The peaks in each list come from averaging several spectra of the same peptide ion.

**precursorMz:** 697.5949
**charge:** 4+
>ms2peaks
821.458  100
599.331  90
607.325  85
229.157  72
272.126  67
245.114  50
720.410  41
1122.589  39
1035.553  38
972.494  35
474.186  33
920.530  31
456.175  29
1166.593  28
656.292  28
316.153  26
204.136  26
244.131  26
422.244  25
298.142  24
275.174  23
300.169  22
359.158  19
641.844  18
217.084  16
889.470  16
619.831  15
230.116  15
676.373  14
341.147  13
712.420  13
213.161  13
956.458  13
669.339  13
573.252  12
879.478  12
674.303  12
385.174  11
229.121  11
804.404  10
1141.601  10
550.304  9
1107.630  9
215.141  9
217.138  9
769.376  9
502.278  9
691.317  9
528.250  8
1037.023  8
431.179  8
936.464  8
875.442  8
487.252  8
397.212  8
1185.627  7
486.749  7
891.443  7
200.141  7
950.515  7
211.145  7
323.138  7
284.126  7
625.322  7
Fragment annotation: 528.250 = y4 | 691.317 = y5 | 804.404 = y6 | 875.442 = y7 | 972.494 = y8 | 486.749 = y8^2+ | 213.161 = b2 | 397.212 = b4-H2O | 769.376 = b7-NH3 | 487.252 = y8^2+ iso1
Best candidate: VLSDNEKLMDDLGANVTPAIYYMSK (good, 90%)
Bond coverage: 6 of 24; Order not fixed by the main ion series: V1-L2, S3-T17, Y22-K25

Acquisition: The sample comes from Escherichia coli. Peptides were fragmented with HCD.